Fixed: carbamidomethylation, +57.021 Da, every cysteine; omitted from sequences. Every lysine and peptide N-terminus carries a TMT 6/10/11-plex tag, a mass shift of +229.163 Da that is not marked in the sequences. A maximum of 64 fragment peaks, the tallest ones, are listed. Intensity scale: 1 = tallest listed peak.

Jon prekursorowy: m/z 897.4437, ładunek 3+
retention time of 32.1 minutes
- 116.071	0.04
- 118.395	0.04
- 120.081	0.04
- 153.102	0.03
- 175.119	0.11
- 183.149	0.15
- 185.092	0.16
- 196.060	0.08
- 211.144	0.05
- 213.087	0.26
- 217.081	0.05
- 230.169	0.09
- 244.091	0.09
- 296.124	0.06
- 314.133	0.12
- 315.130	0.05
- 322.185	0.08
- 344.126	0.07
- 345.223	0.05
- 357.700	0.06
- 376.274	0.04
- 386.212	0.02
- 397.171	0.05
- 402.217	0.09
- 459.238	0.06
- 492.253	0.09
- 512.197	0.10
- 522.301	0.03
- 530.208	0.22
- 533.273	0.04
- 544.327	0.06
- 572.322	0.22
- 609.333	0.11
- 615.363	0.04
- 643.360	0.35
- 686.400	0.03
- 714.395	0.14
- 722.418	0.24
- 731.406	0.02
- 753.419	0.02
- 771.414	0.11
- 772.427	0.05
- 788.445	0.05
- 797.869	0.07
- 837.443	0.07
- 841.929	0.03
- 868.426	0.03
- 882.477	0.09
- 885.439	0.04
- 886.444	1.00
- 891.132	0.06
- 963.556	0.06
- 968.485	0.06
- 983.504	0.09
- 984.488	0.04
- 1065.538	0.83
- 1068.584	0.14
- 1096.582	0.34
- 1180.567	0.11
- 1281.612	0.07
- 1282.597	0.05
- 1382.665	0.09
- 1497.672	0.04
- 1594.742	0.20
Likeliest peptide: GDGLAAGDPLPDTTDPMDLSSLFR 0.99
Mass error: -0.6 ppm
Matched intensity: 85%
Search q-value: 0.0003
Protein's organism: Qipengyuania flava
Observed mass: 2689.309 Da
Order not fixed by the main ion series: G1-D2, S21-L22
Marked peaks:
y1: 175.119
y2: 322.185
y4: 522.301
y5: 609.333
y6: 722.418
y7: 837.443
y8: 968.485
y9: 1065.538
y9++: 533.273
y10: 1180.567
y11: 1281.612
y12: 1382.665
y13: 1497.672
y14: 1594.742
y14++: 797.869
b2: 402.217
b3: 459.238
b4: 572.322
b5: 643.360
b6: 714.395
b7: 771.414
b8: 886.444
b9: 983.504
b10: 1096.582
b8-H2O: 868.426
a4: 544.327
a5: 615.363
a6: 686.400
a10: 1068.584
PL-CO internal: 183.149
DP-CO internal: 185.092
PL internal: 211.144
DP internal: 213.087
DT internal: 217.081
AGD internal: 244.091
PDT-H2O internal: 296.124
PDT internal: 314.133
AAGD internal: 315.130
DPM internal: 344.126
PDTTD internal: 530.208
imm F: 120.081
tag ion: 230.169

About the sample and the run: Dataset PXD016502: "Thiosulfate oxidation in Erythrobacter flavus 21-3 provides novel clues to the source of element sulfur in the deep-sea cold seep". The sample was taken from Qipengyuania flava. The sample: strain: 21-3; genome: CP032228; material: cells; genotype: wild type; medium: 2216E marine broth in artificial seawater. Enzyme used for proteolysis: trypsin. MS instrument: Q Exactive Plus | fragmentation: HCD.